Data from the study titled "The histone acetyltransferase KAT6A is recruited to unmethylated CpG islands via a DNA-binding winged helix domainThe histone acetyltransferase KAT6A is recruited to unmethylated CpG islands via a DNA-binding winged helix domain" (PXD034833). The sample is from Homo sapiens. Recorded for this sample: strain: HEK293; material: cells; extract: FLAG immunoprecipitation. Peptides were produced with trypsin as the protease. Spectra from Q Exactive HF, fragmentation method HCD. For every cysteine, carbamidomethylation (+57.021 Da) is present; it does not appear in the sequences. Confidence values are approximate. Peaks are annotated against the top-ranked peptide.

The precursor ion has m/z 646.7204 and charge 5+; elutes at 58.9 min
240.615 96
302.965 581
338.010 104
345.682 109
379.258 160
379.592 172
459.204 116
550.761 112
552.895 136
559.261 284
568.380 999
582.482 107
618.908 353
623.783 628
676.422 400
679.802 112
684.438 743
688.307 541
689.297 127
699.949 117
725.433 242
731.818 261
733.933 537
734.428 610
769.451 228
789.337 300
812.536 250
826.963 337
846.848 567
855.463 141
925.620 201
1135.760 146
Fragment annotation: 684.438 is y(6) | 812.536 is y(7) +K | 925.620 is y(8) +L | 1135.760 is y(10) +PI | 568.380 is y(10) 2+ | 379.258 is y(10) 3+ | 618.908 is y(11) 2+ +T | 676.422 is y(12) 2+ +D | 733.933 is y(13) 2+ +D | 769.451 is y(14) 2+ +A | 826.963 is y(15) 2+ +D | 559.261 is b(9) 2+ | 623.783 is b(10) 2+ +E | 688.307 is b(11) 2+ +E | 459.204 is b(11) 3+ | 731.818 is b(12) 2+ +S | 789.337 is b(13) 2+ +D | 846.848 is b(14) 2+ +D | 379.592 is y(10) 3+ M+1 | 734.428 is y(13) 2+ M+1
ID: RKSKDEEEDEESDDADDTPILKPVSLLR (0.90)
Mods: none | Formula: C134H221N37O55 | Calculated mass: 3228.5634 Da | Precursor error: +0.7 ppm | Explained intensity: 80% | Protein match: Histone acetyltransferase KAT6A (KAT6A, Q92794) | Protein positions: 1102-1129 | Species: Homo sapiens | Observed mass: 3228.566 Da | Residues whose order the peaks leave open: R1-D9, P19-I20, P23-R28